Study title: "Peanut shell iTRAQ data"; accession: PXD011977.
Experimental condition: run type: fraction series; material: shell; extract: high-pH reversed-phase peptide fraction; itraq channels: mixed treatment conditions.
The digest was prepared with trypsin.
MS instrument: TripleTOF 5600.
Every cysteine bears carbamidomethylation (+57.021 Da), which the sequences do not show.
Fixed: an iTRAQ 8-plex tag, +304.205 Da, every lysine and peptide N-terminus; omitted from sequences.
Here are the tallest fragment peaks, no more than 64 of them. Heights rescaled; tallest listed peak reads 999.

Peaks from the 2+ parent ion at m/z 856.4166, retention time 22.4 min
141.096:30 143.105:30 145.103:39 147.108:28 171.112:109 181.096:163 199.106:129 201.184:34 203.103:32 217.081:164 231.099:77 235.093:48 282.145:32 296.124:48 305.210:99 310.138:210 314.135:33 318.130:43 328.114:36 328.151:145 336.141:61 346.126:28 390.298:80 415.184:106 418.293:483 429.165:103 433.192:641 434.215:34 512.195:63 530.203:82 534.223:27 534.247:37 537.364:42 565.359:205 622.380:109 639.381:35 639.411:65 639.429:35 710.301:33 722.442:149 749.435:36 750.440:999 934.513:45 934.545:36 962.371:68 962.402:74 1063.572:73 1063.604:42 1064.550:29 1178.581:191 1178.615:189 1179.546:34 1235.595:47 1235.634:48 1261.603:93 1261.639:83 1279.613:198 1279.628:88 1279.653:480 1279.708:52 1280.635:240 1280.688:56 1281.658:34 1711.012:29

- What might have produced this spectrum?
  IFGQPSEDTPTES 99%

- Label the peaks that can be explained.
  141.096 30 unassigned
143.105 30 unassigned
145.103 39 unassigned
147.108 28 unassigned
171.112 109 int(TP-CO)
181.096 163 int(TP-H2O)
199.106 129 int(TP)
201.184 34 unassigned
203.103 32 int(TE-CO)
217.081 164 y2-H2O
231.099 77 int(TE)
235.093 48 y2
282.145 32 unassigned
296.124 48 int(PSE-H2O)
305.210 99 unassigned
310.138 210 int(PTE-H2O)
314.135 33 int(PSE)
318.130 43 y3-H2O
328.114 36 int(EDT-H2O)
328.151 145 int(PTE)
336.141 61 y3
346.126 28 int(EDT)
390.298 80 a1
415.184 106 y4-H2O
418.293 483 b1
429.165 103 int(PSED)
433.192 641 y4
434.215 34 unassigned
512.195 63 unassigned
530.203 82 unassigned
534.223 27 unassigned
534.247 37 y5
537.364 42 a2
565.359 205 b2
622.380 109 b3
639.381 35 unassigned
639.411 65 unassigned
639.429 35 unassigned
710.301 33 unassigned
722.442 149 unassigned
749.435 36 unassigned
750.440 999 b4
934.513 45 unassigned
934.545 36 b6
962.371 68 unassigned
962.402 74 y9
1063.572 73 b7
1063.604 42 unassigned
1064.550 29 unassigned
1178.581 191 unassigned
1178.615 189 b8
1179.546 34 unassigned
1235.595 47 unassigned
1235.634 48 unassigned
1261.603 93 unassigned
1261.639 83 b9-H2O
1279.613 198 unassigned
1279.628 88 unassigned
1279.653 480 b9
1279.708 52 unassigned
1280.635 240 unassigned
1280.688 56 unassigned
1281.658 34 unassigned
1711.012 29 unassigned

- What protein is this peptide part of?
  Pre-mRNA-processing factor 19 (Ahy_A02g007247, A0A445EC65), residues 534 to 546; it is shared, with other genes numbering 1.

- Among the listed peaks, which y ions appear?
  y2, y3, y4, y5 and y9.

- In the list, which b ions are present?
  b1, b2, b3, b4, b6, b7, b8 and b9.